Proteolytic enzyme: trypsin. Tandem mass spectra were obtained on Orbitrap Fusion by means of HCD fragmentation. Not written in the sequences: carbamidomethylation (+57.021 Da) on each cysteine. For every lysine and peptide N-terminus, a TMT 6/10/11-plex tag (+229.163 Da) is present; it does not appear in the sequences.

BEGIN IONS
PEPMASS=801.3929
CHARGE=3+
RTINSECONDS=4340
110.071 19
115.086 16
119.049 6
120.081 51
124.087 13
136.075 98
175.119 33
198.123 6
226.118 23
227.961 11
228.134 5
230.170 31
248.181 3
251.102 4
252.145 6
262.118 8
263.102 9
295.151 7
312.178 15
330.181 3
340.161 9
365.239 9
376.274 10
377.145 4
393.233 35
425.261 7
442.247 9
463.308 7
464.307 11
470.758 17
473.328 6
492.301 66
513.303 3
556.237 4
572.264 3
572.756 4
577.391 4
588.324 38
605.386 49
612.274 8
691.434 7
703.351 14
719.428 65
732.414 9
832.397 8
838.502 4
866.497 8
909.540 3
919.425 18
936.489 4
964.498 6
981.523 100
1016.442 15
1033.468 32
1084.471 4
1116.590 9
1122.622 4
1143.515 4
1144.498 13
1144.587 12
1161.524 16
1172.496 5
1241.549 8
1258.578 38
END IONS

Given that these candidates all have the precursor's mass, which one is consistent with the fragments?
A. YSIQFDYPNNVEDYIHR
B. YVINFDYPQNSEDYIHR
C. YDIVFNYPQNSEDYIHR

B. Looking at matched b and y ions, we get 7 for A, 17 for B and 13 for C.

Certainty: 99%
Labelled peaks:
  175.119 y1
  312.178 y2
  425.261 y3
  588.324 y4
  703.351 y5
  832.397 y6
  919.425 y7
  1033.468 y8
  1161.524 y9
  1258.578 y10
  393.233 b1
  492.301 b2
  605.386 b3
  719.428 b4
  866.497 b5
  981.523 b6
  1144.587 b7
  295.151 y2-NH3
  1016.442 y8-NH3
  1143.515 y9-H2O
  1144.498 y9-NH3
  572.264 y9-H2O++
  572.756 y9-NH3++
  1241.549 y10-NH3
  964.498 b6-NH3
  365.239 a1
  464.307 a2
  577.391 a3
  691.434 a4
  838.502 a5
  1116.590 a7
  198.123 internal PQ-CO
  226.118 internal PQ
  228.134 internal IN
  262.118 internal NF
  263.102 internal FD
  340.161 internal PQN
  377.145 internal NFD
  556.237 internal PQNSE
  110.071 Imm-H
  120.081 Imm-F
  136.075 Imm-Y
  230.170 whole tag